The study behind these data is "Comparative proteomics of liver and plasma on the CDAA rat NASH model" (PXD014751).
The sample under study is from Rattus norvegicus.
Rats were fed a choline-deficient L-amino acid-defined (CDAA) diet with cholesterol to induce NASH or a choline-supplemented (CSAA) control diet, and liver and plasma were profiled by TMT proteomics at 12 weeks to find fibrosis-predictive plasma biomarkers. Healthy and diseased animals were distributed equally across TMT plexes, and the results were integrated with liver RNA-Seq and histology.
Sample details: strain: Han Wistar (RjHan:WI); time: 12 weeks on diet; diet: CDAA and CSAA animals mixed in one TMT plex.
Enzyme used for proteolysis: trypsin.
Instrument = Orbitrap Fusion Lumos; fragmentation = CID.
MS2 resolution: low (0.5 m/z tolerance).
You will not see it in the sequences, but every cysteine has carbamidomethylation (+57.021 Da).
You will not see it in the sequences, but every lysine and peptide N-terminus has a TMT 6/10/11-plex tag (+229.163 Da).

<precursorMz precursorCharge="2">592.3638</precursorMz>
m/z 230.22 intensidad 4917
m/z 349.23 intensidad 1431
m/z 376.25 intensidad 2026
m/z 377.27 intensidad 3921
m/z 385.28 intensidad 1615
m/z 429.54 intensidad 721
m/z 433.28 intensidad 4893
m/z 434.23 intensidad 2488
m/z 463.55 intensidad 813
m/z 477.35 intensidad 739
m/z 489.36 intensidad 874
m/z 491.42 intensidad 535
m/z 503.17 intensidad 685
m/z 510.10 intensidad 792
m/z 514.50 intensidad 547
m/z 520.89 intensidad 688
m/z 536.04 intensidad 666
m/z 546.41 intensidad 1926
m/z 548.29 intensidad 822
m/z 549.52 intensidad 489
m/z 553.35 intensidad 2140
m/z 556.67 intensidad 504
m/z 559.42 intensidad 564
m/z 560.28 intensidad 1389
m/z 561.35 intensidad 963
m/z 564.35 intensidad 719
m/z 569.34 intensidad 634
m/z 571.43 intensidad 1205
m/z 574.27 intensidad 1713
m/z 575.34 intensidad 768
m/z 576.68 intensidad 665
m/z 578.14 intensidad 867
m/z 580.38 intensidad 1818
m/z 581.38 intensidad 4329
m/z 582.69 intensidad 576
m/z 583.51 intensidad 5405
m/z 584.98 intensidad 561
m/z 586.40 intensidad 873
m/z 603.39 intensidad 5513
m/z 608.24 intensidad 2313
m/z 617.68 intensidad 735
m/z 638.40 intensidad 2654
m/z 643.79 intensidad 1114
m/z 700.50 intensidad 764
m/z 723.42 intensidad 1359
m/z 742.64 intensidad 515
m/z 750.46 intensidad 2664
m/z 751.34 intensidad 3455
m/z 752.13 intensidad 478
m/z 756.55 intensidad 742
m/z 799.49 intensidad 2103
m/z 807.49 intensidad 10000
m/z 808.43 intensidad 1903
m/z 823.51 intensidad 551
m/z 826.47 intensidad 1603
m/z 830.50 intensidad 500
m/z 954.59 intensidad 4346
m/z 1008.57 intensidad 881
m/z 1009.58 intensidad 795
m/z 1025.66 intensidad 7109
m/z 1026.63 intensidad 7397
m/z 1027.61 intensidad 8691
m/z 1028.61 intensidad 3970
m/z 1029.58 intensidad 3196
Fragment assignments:
376.25,y1 +K
433.28,y2 +G
546.41,y3 +L
603.39,y4 +G
750.46,y5 +F
807.49,y6 +G
377.27,b1 +F
434.23,b2 +G
581.38,b3 +F
638.40,b4 +G
751.34,b5 +L
586.40,y4-NH3
349.23,a1
553.35,a3
723.42,a5
583.51,parent-H2O 2+
Likeliest peptide: FGFGLGK (0.99)
Chemical formula: C52[13C]8H92N10[15N]2O12
Calculated mass: 1182.7167 Da
Error: -3.1 ppm
Explained intensity: 42%
Bonds covered: 6 of 6
Organism: Rattus norvegicus
Measured neutral mass: 1182.713 Da